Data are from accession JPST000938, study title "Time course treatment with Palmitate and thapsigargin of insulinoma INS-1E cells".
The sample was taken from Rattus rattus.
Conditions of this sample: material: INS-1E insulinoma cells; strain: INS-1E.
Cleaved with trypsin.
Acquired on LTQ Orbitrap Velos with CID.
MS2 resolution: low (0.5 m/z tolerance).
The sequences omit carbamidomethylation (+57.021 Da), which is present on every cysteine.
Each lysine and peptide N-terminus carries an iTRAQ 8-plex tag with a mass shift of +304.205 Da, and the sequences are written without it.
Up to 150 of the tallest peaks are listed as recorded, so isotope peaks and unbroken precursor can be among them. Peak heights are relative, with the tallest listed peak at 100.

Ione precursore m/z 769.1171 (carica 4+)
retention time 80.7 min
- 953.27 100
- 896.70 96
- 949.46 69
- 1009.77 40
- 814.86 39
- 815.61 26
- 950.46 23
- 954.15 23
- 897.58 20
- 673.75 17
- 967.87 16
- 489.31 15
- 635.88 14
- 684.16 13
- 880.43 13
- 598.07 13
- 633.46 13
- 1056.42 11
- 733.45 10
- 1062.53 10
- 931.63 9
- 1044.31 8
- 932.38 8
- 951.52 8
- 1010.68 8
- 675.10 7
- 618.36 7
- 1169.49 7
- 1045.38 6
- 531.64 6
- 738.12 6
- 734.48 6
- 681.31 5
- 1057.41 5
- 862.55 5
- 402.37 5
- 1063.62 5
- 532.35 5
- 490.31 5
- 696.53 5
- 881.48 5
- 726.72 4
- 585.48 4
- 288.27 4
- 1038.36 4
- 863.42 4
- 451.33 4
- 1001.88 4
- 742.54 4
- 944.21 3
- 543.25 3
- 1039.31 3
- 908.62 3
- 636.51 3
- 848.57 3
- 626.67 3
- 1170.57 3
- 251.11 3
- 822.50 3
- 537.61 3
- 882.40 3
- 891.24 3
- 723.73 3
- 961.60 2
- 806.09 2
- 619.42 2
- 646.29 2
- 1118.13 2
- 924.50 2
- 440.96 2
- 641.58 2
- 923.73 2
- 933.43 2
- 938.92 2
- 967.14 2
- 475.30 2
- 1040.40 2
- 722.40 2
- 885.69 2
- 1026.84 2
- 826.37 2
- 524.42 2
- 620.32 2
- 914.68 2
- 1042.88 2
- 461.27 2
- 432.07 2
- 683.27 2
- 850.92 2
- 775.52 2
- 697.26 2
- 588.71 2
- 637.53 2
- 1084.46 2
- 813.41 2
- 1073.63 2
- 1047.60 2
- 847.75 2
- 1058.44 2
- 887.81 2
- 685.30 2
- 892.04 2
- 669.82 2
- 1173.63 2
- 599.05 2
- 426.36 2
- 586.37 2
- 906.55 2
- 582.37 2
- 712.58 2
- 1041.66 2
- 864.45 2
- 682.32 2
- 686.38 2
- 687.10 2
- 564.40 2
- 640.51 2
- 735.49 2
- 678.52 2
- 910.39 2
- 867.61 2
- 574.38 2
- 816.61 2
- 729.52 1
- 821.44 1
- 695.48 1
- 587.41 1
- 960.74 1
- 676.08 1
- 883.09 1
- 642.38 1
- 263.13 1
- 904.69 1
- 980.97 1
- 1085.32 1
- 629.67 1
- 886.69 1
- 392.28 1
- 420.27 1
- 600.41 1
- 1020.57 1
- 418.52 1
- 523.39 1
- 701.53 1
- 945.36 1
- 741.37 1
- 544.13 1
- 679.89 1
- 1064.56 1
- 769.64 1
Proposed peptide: QITREDFATFDYILCM[Dioxidation]DESNLR (fairly high, 90%)
PTMs: dioxidation on M16 | Chemical formula: C125[13C]7H205N34[15N]O45S2 | Calculated mass: 3072.4475 Da | Bond coverage: 12 of 21 | Observed mass: 3072.439 Da | Order not shown by the fragments: Q1-E5, D6-F7, F10-D11, C15-M16, S19-N20, L21-R22
Interpreted peaks: 288.27 y2, 489.31 y4, 618.36 y5, 733.45 y6, 1056.42 y8, 1169.49 y9, 932.38 b5, 598.07 b7(2+), 633.46 b8(2+), 684.16 b9(2+), 814.86 b11(2+), 896.70 b12(2+), 953.27 b13(2+), 1009.77 b14(2+), 931.63 y15-H2O(2+), 1062.53 y17-H2O(2+), 490.31 y4 iso1, 734.48 y6 iso1, 933.43 b5 iso1, 1057.41 y8 iso1, 1170.57 y9 iso1